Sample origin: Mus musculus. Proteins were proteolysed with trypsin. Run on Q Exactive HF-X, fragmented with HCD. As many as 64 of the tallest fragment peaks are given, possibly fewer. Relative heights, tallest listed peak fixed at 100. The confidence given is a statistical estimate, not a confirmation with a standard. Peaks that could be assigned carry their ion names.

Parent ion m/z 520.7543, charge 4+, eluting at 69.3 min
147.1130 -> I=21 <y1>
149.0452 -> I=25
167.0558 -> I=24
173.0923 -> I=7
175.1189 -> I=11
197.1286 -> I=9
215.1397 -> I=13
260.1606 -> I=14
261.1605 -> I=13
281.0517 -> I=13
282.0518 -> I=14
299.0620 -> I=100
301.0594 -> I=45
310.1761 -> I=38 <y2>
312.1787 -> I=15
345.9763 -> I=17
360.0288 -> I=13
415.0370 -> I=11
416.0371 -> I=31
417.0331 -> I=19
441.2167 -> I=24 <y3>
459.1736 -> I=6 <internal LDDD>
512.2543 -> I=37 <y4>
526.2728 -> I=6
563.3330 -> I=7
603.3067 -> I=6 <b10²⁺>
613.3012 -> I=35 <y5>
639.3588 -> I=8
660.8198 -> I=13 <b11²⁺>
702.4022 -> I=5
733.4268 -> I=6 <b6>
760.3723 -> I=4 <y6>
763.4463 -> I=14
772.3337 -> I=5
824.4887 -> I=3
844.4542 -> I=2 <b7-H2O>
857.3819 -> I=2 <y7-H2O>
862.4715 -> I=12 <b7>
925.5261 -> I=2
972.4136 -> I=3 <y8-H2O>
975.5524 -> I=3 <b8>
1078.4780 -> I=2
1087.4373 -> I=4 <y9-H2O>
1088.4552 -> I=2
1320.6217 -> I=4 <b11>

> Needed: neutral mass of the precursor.
Taking the proton mass 1.00728 off the m/z and then multiplying by 4 gives 2078.988 Da.

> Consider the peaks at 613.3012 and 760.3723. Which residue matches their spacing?
The match is phenylalanine (F): gap 147.0711, residue mass 147.0684.

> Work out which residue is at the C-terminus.
That is lysine (K).

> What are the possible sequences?
KTKDLFELDDDFTAMYK
Estimated probability: 99%

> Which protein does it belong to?
Chromatin remodeling regulator CECR2 (Cecr2, E9Q2Z1), residues 409 to 425.

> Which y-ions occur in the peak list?
y1, y2, y3, y4, y5 and y6.